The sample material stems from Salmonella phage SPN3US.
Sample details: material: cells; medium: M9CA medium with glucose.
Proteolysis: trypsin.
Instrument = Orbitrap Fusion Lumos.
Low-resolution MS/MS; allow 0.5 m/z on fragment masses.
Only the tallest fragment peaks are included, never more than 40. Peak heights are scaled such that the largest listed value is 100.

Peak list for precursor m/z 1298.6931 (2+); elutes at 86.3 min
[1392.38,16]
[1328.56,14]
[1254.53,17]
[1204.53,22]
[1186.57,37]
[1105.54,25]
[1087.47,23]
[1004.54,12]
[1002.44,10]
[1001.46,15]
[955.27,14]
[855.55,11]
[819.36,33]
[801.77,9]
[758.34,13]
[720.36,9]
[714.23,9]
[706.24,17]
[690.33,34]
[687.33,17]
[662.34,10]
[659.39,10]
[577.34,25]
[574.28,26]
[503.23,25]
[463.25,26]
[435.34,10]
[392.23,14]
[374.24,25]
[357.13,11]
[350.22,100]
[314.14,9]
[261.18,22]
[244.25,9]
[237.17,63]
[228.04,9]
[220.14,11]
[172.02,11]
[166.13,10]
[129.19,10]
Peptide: VHIINLEK(+57.02)TVPM(+15.99)FNEALAELNK - 75%
Ions assigned: 237.17 (b2), 261.18 (y2), 350.22 (b3), 357.13 (y3-NH3), 374.24 (y3), 435.34 (a4), 463.25 (b4), 503.23 (y4), 574.28 (y5), 577.34 (b5), 662.34 (a6), 687.33 (y6), 690.33 (b6), 758.34 (y7), 819.36 (b7), 855.55 (b14++), 1001.46 (y9), 1002.44 (y9 iso1), 1004.54 (b8), 1087.47 (b9-H2O), 1105.54 (b9), 1186.57 (b10-H2O), 1204.53 (b10)